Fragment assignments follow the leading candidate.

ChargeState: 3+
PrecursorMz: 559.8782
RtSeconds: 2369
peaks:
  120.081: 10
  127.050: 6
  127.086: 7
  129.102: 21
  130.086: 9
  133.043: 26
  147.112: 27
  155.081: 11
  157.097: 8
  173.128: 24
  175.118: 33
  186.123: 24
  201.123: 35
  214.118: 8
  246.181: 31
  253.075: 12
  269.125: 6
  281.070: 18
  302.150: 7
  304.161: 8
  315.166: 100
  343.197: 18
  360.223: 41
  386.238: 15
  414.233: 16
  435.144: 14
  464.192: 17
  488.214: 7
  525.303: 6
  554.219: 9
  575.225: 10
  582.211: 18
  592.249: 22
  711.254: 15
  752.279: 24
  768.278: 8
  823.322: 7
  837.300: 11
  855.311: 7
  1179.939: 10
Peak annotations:
175.12 y1
133.04 imm C(cam)
752.28 y5
592.25 y4
281.07 b2
582.21 b5
464.19 y3
711.25 b6
435.14 b4
253.08 a2
837.30 b8-H2O
575.23 y4-NH3
120.08 imm F
554.22 a5
304.16 y2
768.28 b7
488.21 internal PGFEG
855.31 b8
302.15 internal PGF
823.32 y6
Ranked matches: {"C[Pyro-carbamidomethyl]HPGFEGSAC[Carbamidomethyl]QC[Carbamidomethyl]ER": "75%", "something else": "25%"}
Precursor neutral mass: 1676.613 Da

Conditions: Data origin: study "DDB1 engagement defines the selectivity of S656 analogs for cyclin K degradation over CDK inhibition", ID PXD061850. Sampled organism(s): Homo sapiens. The sample: strain: OCI-AML5; material: cells. Proteolytic enzyme: trypsin. Tandem mass spectra were obtained on Q Exactive HF by means of HCD fragmentation.